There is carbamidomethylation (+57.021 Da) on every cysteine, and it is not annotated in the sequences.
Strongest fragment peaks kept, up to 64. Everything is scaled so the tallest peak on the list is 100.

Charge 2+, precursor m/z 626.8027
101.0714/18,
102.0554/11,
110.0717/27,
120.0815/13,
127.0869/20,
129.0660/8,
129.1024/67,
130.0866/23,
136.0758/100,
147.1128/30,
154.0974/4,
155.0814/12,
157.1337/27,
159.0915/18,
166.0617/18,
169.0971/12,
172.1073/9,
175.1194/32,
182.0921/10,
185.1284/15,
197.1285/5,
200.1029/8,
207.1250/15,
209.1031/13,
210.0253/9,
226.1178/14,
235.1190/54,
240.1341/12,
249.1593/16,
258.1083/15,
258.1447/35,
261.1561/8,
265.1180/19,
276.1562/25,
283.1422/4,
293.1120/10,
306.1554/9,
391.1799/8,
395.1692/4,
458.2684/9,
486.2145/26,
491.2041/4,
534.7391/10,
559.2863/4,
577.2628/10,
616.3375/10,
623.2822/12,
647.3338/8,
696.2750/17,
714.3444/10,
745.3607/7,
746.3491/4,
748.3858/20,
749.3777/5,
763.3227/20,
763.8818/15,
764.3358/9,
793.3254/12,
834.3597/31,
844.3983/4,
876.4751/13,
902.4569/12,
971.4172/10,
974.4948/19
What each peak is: 129.1024 [y1-H2O], 258.1447 [y2-H2O], 834.3597 [y7], 147.1128 [y1], 110.0717 [immonium H], 157.1337 [a2], 486.2145 [y8²⁺], 276.1562 [y2], 130.0866 [y1-NH3], 763.3227 [y6], 159.0915 [immonium W], 258.1083 [internal AGE], 185.1284 [b2], 102.0554 [immonium E], 534.7391 [y9²⁺], 971.4172 [y8], 577.2628 [y4], 306.1554 [internal APH], 391.1799 [y3], 844.3983 [b8-H2O], 395.1692 [internal HAGE]
Suggested sequence: LAPHAGEWDEK
Chance of being right: 0.99
Precursor mass error: +2.0 ppm; Protein match: Acyl-CoA dehydrogenase/oxidase N-terminal domain-containing protein (PTTT1_LOCUS43142, A0A8J9T3W5); Measured neutral mass: 1251.591 Da; Order taken from the database: L1-A2, G6-E7

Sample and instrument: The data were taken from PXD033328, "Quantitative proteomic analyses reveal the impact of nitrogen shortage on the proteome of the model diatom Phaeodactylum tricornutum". This one is from Phaeodactylum tricornutum. Sample conditions: strain: Pt1 CCMP2561; material: cells; time: 7 days. Protein digestion was performed with trypsin. Run on Q Exactive HF, fragmented with HCD.